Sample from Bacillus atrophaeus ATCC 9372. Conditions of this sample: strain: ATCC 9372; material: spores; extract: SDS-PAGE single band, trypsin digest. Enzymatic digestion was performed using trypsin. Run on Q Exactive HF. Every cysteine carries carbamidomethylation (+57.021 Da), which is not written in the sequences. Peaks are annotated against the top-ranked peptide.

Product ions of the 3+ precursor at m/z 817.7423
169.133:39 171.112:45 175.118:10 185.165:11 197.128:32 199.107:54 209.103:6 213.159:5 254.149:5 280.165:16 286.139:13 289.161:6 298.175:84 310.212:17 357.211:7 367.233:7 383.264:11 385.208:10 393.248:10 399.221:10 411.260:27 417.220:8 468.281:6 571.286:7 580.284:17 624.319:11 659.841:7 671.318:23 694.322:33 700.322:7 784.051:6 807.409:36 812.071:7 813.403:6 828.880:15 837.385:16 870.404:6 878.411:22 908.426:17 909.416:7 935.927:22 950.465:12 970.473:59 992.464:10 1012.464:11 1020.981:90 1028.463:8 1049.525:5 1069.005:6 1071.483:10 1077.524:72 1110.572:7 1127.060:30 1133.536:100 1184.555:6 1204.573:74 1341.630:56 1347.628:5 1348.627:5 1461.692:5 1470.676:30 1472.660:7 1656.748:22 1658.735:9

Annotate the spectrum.
169.133: int PV-CO; 171.112: a2; 175.118: y1; 185.165: int VL-CO; 197.128: int PV; 199.107: b2; 209.103: int HA; 213.159: int VL; 280.165: b3-H2O; 286.139: int GLD; 289.161: y2; 298.175: b3; 310.212: int PVL; 367.233: int PVLG; 383.264: a4; 385.208: int GLDV; 393.248: b4-H2O; 399.221: int LGLD; 411.260: b4; 417.220: y3; 468.281: b5; 580.284: y4; 624.319: b11²⁺; 659.841: b12²⁺; 671.318: y10²⁺; 694.322: y5; 807.409: y6; 812.071: precursor-NH3³⁺; 828.880: y12²⁺; 878.411: y13²⁺; 935.927: y14²⁺; 970.473: y7; 992.464: y15²⁺; 1012.464: y16-NH3²⁺; 1020.981: y16²⁺; 1069.005: y17-NH3²⁺; 1077.524: y17²⁺; 1110.572: b10; 1127.060: y18²⁺; 1133.536: y8; 1204.573: y9; 1341.630: y10; 1470.676: y11; 1656.748: y12

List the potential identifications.
  TPVLGLDVWEHAYYLNYQNR - 99%

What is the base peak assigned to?
Peak at m/z 1133.536, assigned y8: the last 8 residues (YYLNYQNR), charge 1+.

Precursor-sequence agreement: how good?
The deviation from the calculated m/z of 817.7412 is +1.3 ppm.